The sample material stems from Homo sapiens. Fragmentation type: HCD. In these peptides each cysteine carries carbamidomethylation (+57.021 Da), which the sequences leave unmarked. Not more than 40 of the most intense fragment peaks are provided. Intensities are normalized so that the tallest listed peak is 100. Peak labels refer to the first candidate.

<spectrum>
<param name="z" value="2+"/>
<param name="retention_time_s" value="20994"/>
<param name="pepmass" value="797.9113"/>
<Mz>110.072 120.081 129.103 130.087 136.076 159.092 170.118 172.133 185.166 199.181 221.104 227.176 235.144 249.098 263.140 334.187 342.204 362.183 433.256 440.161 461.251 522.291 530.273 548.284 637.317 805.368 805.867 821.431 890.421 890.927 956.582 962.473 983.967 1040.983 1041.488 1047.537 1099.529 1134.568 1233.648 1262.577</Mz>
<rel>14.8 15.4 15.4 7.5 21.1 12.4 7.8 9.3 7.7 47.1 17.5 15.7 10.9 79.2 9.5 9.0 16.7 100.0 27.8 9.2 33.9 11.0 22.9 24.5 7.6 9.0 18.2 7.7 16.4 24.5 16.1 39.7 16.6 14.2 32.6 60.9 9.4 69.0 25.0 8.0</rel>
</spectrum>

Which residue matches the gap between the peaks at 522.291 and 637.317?
Observed difference: 115.026. Matching residue: aspartate (D). Residue mass: 115.027.

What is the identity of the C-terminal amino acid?
K (lysine).

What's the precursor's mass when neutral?
1593.808 Da, where the mass equals 2 times (m/z − 1.00728).

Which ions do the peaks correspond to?
y4 522.291
y5 637.317
y9 1047.537
y10 1134.568
y11 1233.648
b2 249.098
b3 362.183
b4 461.251
b5 548.284
y1-H2O 129.103
y1-NH3 130.087
b5-H2O 530.273
a2 221.104
a3 334.187
a4 433.256
imm. H 110.072
imm. F 120.081

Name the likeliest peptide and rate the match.
(pyro)-QHLVSPEALDFLDK 99%

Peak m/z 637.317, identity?
Identity of m/z 637.317: y5 - the last 5 residues (DFLDK), charge 1+.

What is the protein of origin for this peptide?
Casein kinase II subunit alpha (CSNK2A1, P68400), residues 290 to 303; the same sequence is also encoded elsewhere (other genes: 1).

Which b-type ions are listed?
b2, b3, b4 and b5.

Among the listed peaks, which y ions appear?
y4, y5, y9, y10 and y11.